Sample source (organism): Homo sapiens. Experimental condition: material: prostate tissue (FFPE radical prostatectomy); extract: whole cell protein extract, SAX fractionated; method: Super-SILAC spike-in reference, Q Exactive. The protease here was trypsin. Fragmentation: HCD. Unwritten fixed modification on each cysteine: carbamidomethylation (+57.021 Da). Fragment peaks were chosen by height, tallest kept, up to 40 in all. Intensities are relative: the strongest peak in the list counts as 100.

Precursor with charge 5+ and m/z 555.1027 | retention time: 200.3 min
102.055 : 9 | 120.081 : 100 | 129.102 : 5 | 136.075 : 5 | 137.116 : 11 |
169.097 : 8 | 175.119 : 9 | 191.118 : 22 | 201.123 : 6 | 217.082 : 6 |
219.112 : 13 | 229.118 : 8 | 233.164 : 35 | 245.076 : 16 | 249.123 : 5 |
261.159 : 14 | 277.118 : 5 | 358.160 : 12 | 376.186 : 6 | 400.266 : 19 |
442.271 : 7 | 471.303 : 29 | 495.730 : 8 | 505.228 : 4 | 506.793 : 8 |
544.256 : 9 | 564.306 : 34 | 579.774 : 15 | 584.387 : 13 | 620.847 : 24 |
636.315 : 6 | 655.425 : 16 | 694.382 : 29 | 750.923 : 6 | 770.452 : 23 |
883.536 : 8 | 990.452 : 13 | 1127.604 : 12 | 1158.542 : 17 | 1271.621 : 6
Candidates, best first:
1. AFEEAEKNAPAIIFIDELDAIAPKR | high, 99%
Modifications: none
Intensity explained: 96%
Backbone bonds with an ion: 16 of 24
Protein: Transitional endoplasmic reticulum ATPase (VCP, P55072)
Observed mass: 2770.477 Da
Annotated peaks:
- imm E, 102.055
- imm F, 120.081
- int(AP), 169.097
- y1, 175.119
- a2, 191.118
- int(ID-CO), 201.123
- int(DE-CO), 217.082
- b2, 219.112
- int(ID), 229.118
- int(IF-CO), 233.164
- int(DE), 245.076
- int(FE-CO), 249.123
- int(IF), 261.159
- int(FE), 277.118
- int(IDE), 358.160
- int(FID), 376.186
- y3, 400.266
- y8++, 442.271
- y4, 471.303
- b9++, 495.730
- int(FIDE), 505.228
- y9++, 506.793
- b10++, 544.256
- y10++, 564.306
- b11++, 579.774
- y5, 584.387
- y11++, 620.847
- b12++, 636.315
- y6, 655.425
- y12++, 694.382
- y13++, 750.923
- y7, 770.452
- y8, 883.536
- b9, 990.452
- y10, 1127.604
- b11, 1158.542
- b12, 1271.621